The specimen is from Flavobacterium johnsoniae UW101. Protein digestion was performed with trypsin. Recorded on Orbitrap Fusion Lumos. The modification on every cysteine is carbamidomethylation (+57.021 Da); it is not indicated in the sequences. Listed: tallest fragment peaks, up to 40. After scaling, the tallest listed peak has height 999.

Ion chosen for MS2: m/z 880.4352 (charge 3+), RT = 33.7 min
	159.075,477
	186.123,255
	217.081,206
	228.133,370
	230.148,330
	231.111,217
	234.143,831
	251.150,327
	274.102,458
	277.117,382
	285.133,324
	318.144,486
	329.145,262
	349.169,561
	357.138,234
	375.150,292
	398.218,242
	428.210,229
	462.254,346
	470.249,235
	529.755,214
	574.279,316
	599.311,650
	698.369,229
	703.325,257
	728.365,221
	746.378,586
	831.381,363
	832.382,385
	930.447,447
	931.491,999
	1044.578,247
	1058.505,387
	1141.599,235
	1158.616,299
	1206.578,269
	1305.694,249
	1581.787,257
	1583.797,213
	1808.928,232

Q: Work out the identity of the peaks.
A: y2+ at 234.143 | y3+ at 349.169 | y4+ at 462.254 | y5+ at 599.311 | y6+ at 746.378 | y8+ at 931.491 | y9+ at 1044.578 | y10+ at 1158.616 | y11+ at 1305.694 | y13+ at 1581.787 | y15+ at 1808.928 | b2+ at 159.075 | b3+ at 274.102 | b4+ at 375.150 | b6+ at 574.279 | b7+ at 703.325 | b8+ at 831.381 | b9+ at 930.447 | b10+ at 1058.505 | b10++ at 529.755 | y6-H2O+ at 728.365 | y10-NH3+ at 1141.599 | b4-H2O+ at 357.138 | int. GK at 186.123 | int. DT at 217.081 | int. QV at 228.133 | int. TK at 230.148 | int. HL at 251.150 | int. FE at 277.117 | int. FH at 285.133 | int. AEQ at 329.145 | int. FHL at 398.218 | int. AEQV at 428.210 | int. GKFH at 470.249 | b8+ 13C at 832.382

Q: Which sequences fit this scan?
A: SADTKAEQVQFEFNIGKFHLN(+0.98)SK
Confidence in the match: 99%
Alternatives: nothing close